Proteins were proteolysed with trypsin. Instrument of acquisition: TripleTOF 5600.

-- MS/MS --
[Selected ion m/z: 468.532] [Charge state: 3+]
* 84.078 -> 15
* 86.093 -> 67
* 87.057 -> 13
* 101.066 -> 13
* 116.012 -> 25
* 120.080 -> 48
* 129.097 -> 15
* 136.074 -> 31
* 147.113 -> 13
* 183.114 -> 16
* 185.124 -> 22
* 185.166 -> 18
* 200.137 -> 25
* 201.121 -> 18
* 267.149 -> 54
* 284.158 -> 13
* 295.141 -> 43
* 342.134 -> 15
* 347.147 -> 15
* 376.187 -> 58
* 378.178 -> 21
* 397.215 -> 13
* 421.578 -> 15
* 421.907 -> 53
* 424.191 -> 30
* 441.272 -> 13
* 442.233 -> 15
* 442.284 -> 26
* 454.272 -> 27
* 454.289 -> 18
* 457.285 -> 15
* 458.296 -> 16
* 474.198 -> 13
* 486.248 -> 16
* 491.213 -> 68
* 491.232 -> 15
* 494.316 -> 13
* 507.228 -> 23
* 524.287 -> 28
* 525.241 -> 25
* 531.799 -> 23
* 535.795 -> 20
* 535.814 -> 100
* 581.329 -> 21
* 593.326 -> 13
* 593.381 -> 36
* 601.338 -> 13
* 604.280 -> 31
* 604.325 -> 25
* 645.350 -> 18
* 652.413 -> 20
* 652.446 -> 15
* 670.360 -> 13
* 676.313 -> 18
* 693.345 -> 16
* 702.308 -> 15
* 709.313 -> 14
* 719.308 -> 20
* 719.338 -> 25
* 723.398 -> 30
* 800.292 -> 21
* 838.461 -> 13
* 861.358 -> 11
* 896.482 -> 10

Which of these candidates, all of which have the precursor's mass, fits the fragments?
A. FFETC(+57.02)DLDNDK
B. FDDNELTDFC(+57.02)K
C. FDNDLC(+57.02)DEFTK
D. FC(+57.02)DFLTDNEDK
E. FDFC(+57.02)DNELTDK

A.

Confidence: 99%
Ions assigned: {"87.057": "N immonium", "120.080": "F immonium", "147.113": "y1", "267.149": "a2", "295.141": "b2", "376.187": "y3", "424.191": "b3", "491.213": "y4", "507.228": "b4-H2O", "525.241": "b4", "719.308": "y6", "800.292": "b6", "861.358": "y7-H2O"}